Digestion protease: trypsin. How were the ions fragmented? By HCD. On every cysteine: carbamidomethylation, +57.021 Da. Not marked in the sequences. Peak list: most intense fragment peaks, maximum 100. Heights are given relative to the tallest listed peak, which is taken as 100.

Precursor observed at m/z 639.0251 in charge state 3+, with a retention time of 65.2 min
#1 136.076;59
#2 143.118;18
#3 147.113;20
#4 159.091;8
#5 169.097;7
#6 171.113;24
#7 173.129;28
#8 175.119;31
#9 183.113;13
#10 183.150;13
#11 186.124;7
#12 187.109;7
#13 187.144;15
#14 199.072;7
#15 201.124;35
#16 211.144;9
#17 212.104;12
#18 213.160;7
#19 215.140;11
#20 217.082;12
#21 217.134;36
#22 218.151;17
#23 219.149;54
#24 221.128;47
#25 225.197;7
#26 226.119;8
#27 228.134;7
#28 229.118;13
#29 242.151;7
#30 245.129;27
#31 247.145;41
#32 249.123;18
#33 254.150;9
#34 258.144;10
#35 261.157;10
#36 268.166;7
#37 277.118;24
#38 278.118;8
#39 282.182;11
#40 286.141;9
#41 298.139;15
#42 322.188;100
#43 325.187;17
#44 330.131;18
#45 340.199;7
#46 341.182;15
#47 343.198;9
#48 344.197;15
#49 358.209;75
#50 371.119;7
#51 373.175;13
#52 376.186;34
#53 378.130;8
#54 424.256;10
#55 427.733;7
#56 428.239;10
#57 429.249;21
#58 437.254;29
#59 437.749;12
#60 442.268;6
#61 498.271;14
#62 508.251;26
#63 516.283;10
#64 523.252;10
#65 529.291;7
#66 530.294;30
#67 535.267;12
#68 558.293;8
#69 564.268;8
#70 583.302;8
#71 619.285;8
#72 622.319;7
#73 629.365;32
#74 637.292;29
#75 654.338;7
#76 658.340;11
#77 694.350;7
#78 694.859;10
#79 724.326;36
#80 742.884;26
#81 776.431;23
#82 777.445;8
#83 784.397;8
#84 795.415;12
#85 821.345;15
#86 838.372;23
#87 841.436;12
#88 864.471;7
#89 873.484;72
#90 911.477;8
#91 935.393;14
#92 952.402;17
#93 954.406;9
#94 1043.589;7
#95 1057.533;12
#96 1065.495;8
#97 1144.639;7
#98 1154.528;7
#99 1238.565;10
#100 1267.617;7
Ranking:
- VAATVSELTGLPFVTAPNK - secure
Chemical formula: C87H143N21O27
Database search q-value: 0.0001
Observed mass: 1914.053 Da
Assignments:
m/z 143.118: a2
m/z 147.113: y1
m/z 171.113: b2
m/z 242.151: b3
m/z 261.157: y2
m/z 268.166: int. GLP
m/z 325.187: b4-18
m/z 340.199: y3-18
m/z 341.182: y3-17
m/z 343.198: b4
m/z 344.197: int. PFV
m/z 358.209: y3
m/z 424.256: b5-18
m/z 428.239: y8-18(2+)
m/z 429.249: y4
m/z 442.268: b5
m/z 516.283: int. PFVTA
m/z 530.294: y5
m/z 629.365: y6
m/z 658.340: b7
m/z 776.431: y7
m/z 864.471: y17-17(2+)
m/z 873.484: y8
m/z 911.477: b10-18
m/z 1043.589: y10
m/z 1144.639: y11
Probably mixed in: VFEVSLGDLNNSEADFR (3+, m/z 637.98): y1 175.119, b2 247.145, y2 322.188, b3 376.186, y4 508.251, y5 637.292, y6 724.326, y7 838.372, y9 1065.495